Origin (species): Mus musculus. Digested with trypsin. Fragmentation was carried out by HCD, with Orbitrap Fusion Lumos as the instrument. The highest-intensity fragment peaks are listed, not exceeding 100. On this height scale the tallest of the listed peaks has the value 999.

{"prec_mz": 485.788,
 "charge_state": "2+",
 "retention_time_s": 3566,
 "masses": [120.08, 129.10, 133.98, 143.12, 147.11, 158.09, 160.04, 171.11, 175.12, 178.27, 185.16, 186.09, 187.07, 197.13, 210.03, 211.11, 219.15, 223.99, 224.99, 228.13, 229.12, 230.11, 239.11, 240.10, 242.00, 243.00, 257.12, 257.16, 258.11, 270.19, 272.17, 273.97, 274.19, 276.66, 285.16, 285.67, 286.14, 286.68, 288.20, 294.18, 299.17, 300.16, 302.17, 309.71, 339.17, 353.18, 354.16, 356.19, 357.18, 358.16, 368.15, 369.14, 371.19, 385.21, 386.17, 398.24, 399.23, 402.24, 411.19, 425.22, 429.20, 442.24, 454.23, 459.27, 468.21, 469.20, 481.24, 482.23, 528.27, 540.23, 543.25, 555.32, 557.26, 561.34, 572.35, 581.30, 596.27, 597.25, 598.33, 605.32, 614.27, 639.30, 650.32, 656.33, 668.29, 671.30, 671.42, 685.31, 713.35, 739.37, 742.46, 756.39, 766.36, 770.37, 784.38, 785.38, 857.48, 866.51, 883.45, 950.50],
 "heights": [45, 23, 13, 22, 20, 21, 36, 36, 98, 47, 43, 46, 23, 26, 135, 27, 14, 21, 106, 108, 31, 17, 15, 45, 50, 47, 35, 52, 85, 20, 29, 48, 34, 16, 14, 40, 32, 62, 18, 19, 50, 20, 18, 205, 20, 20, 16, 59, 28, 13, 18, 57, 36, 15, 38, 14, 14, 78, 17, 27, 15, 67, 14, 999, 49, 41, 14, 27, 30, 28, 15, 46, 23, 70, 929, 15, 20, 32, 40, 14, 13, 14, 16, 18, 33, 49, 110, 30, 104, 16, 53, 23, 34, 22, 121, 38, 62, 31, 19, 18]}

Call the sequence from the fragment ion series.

The uncharged mass of the precursor at m/z 485.788 (2+) is 969.561 Da.

y series | from C-terminus | start H2O + H+ (19.018):
y1 175.12: +156.10 = R
y2 274.19: +99.07 = V
y3 402.24: +128.05 = Q
y4 459.27: +57.03 = G
y5 572.35: +113.08 = L/I
y6 671.42: +99.07 = V
y7 742.46: +71.04 = A
y8 857.48: +115.02 = D
Subtract the last y ion from the whole peptide (MH+): 113.09 = L/I

From a start of one proton (1.007), the b ions read from the N-terminal end:
b2 229.12: +228.11 = a gap (could be D + L/I, or E + V, or M + P, in either order)
b3 300.16: +71.04 = A
b4 399.23: +99.07 = V

The peptide assignment is IDAVIGQVR, for which the calculated mass is 969.561 Da. These steps cannot tell L from I.

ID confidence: very high
Peaks accounted for:
459.27 y(4)
572.35 y(5)
671.42 y(6)
228.13 internal-QV
175.12 y(1)
402.24 y(3)
442.24 y(4)-NH3
857.48 y(8)
286.68 y(5) 2+
742.46 y(7)
257.16 y(2)-NH3
299.17 internal-IGQ
555.32 y(5)-NH3
186.09 internal-GQ
171.11 internal-AV
274.19 y(2)
286.14 internal-DAV
229.12 b(2)
211.11 b(2)-H2O
187.07 internal-DA
143.12 internal-AV-CO
158.09 y(1)-NH3
300.16 b(3)
399.23 b(4)
398.24 internal-VIGQ
285.16 internal-GQV